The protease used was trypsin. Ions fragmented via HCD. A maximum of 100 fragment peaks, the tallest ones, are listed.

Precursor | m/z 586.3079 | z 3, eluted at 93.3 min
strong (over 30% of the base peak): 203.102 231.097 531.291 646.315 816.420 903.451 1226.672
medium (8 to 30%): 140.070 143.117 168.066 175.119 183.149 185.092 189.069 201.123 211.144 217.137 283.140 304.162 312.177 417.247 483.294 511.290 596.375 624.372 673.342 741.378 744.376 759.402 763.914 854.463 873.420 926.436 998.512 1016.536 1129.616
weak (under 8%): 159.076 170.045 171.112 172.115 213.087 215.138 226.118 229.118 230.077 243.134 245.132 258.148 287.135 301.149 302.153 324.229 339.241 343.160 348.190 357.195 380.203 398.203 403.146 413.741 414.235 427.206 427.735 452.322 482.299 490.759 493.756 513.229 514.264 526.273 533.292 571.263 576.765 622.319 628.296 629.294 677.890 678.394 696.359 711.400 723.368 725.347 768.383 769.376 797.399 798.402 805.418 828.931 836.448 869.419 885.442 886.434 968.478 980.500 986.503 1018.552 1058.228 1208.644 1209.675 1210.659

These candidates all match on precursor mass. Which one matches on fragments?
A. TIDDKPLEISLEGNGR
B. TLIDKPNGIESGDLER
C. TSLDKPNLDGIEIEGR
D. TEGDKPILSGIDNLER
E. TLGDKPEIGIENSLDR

D; TEGDKPILSGIDNLER.

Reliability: near certain
Fragment matches:
- internal-GI-CO, 143.117
- internal-GI, 171.112
- y1, 175.119
- internal-PI-CO, 183.149
- internal-LS, 201.123
- a2, 203.102
- internal-PI, 211.144
- b2-H2O, 213.087
- internal-LE-CO, 215.138
- internal-ID, 229.118
- internal-DN, 230.077
- b2, 231.097
- internal-LE, 243.134
- y2-NH3, 287.135
- internal-GDK, 301.149
- y2, 304.162
- internal-PIL, 324.229
- internal-KPI, 339.241
- internal-IDN, 343.160
- y6^2, 380.203
- internal-GDKP, 398.203
- b4, 403.146
- y3, 417.247
- b8^2, 427.735
- internal-KPIL, 452.322
- b10-H2O^2, 490.759
- b5-H2O, 513.229
- y4-NH3, 514.264
- y4, 531.291
- b6, 628.296
- y5-NH3, 629.294
- y5, 646.315
- y12^2, 677.890
- y12^2+i, 678.394
- b7-H2O, 723.368
- b7, 741.378
- y6, 759.402
- y14^2, 763.914
- y7-H2O, 798.402
- y7, 816.420
- b8-H2O, 836.448
- b8, 854.463
- y8-H2O, 885.442
- y8-NH3, 886.434
- y8, 903.451
- b10-H2O, 980.500
- b10, 998.512
- y9, 1016.536
- y10, 1129.616
- y11, 1226.672